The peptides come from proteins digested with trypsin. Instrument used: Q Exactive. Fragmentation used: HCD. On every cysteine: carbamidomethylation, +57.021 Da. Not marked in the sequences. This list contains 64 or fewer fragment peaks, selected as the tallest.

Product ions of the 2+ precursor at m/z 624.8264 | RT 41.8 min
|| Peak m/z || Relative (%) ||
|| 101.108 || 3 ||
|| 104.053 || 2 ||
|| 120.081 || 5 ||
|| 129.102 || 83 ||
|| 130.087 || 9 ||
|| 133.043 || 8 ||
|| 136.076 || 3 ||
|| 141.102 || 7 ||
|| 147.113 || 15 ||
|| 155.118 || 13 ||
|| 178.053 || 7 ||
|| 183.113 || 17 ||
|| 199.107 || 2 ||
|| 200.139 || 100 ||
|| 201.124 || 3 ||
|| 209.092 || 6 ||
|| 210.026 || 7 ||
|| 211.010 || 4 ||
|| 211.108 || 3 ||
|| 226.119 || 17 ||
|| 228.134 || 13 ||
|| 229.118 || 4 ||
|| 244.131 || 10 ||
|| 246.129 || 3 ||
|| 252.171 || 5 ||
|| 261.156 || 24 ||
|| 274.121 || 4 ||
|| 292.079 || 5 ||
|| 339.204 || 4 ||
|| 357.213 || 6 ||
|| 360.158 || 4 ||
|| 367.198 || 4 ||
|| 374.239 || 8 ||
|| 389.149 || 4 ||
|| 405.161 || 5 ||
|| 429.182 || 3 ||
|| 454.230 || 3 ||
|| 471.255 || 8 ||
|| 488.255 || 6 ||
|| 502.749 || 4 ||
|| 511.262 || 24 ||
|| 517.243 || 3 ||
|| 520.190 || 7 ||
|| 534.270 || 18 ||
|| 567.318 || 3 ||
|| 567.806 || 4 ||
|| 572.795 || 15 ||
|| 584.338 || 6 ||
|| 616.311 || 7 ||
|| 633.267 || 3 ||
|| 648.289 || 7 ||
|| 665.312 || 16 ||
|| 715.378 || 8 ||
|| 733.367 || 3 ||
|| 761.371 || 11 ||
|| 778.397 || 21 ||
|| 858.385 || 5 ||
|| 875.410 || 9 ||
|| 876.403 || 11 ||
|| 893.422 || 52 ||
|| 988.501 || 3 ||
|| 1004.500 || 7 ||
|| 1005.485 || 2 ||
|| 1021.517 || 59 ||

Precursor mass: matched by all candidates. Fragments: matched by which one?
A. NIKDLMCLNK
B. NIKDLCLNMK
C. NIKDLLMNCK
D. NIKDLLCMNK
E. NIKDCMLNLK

(A)
Ion types: b and y; matched: 16 for A, 10 for B, 10 for C, 12 for D and 10 for E.

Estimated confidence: 0.99
Peak labels:
* 200.14 = a2
* 129.10 = y1-H2O
* 1021.52 = y8
* 893.42 = y7
* 261.16 = y2
* 511.26 = y8^2+
* 778.40 = y6
* 534.27 = y4
* 665.31 = y5
* 147.11 = y1
* 228.13 = b2
* 761.37 = y6-NH3
* 876.40 = y7-NH3
* 244.13 = y2-NH3
* 875.41 = b7
* 130.09 = y1-NH3
* 374.24 = y3
* 715.38 = b6
* 471.26 = b4
* 133.04 = C(cam) immonium
* 616.31 = precursor-NH3^2+
* 648.29 = y5-NH3
* 520.19 = internal DLMC
* 357.21 = y3-NH3
* 584.34 = b5
* 488.26 = internal KDLM
* 858.39 = b7-NH3
* 405.16 = internal LMC
* 292.08 = internal MC
* 274.12 = internal CL
* 360.16 = internal DLM
* 502.75 = y8-NH3^2+
* 229.12 = internal DL
* 339.20 = b3-NH3
* 567.81 = y9^2+
* 517.24 = y4-NH3
* 454.23 = b4-NH3
* 246.13 = internal CL-CO
* 201.12 = internal DL-CO
* 211.11 = b2-NH3
* 988.50 = b8
* 567.32 = b5-NH3
* 101.11 = K immonium
* 104.05 = M immonium